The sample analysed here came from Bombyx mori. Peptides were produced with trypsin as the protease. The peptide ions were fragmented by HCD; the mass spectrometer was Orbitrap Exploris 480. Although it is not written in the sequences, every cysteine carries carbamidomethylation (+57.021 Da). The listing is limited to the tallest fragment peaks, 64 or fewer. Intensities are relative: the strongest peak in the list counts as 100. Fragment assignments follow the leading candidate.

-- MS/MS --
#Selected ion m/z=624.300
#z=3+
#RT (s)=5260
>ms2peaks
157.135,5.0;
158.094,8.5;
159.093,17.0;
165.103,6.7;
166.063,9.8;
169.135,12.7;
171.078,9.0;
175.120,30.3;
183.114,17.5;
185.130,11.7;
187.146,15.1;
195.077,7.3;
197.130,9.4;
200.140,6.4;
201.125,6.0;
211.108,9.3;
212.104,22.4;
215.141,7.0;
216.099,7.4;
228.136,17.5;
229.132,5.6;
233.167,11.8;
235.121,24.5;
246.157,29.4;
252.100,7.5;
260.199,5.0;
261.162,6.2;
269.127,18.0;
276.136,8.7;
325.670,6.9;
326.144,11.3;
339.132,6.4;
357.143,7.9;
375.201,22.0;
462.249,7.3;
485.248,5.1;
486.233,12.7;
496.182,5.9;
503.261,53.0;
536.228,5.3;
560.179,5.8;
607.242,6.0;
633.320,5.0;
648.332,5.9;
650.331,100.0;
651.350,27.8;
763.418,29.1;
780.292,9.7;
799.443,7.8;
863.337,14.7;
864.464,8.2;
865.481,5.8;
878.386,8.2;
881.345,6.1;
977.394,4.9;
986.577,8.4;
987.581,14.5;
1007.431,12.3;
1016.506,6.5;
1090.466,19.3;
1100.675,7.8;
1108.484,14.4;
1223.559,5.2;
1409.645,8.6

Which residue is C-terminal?
R = arginine.

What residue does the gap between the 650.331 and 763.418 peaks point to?
Spacing 113.087 -> leucine or isoleucine (L/I), residue mass 113.084.

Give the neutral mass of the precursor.
Neutral mass = 3 × (m/z − 1.00728) = 1869.878 Da.

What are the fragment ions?
175.12 = y1 +R | 246.16 = y2 +A | 375.20 = y3 +E | 503.26 = y4 +Q | 650.33 = y5 +F | 325.67 = y5++ | 763.42 = y6 +L | 864.46 = y7 +T | 1223.56 = y10 +DDE | 1409.65 = y11 +W | 228.14 = b2 +LN | 462.25 = b4 +PH | 648.33 = b5 +W | 878.39 = b7 +DD | 1007.43 = b8 +E | 1108.48 = b9 +T | 158.09 = y1-NH3 | 229.13 = y2-NH3 | 485.25 = y4-H2O | 486.23 = y4-NH3 | 211.11 = b2-NH3 | 1090.47 = b9-H2O | 200.14 = a2 | 187.15 = int TL-CO | 197.13 = int TL-H2O | 212.10 = int NP | 215.14 = int TL | 233.17 = int LF-CO | 235.12 = int PH | 261.16 = int LF | 276.14 = int FQ | 536.23 = int PHWD | 159.09 = immonium W

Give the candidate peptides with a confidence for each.
LNPHWDDETLFQEAR, confident